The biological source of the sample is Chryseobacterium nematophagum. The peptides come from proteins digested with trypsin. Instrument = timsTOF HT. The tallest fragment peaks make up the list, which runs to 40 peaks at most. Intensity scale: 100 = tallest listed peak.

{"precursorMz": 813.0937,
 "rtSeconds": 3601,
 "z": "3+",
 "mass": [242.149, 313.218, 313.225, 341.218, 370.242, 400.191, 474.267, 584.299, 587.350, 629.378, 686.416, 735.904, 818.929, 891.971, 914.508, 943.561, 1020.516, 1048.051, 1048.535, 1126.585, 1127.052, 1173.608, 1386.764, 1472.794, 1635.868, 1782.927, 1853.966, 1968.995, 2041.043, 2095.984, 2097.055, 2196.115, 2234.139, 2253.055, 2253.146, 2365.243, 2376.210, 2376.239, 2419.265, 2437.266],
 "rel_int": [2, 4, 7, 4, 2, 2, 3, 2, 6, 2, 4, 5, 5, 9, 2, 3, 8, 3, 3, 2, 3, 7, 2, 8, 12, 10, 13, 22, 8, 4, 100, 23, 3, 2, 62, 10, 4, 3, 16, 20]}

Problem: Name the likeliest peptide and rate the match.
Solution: ALGVGADAFYSLVDN[Deamidated]EKVIIQ[Deamidated]GR
Match confidence: 98%

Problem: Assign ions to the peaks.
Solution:
mz,ion
242.149,b3
313.225,a4
341.218,b4
474.267,y4
584.299,b7
587.350,y5
686.416,y6
891.971,y15++
943.561,y8
1020.516,y18++
1173.608,y10
1472.794,y13
1635.868,y14
1782.927,y15
1853.966,y16
1968.995,y17
2097.055,y19
2196.115,y20
2253.146,y21
2437.266,p

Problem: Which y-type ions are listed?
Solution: y4, y5, y6, y8, y10, y13, y14, y15, y16, y17, y18, y19, y20 and y21.

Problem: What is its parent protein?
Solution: T9SS C-terminal target domain-containing protein (D1632_04965, A0A3M7LFJ5), residues 624 to 646.

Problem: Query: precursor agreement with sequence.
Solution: Taking 813.0918 as the calculated m/z, the error equals +2.3 ppm.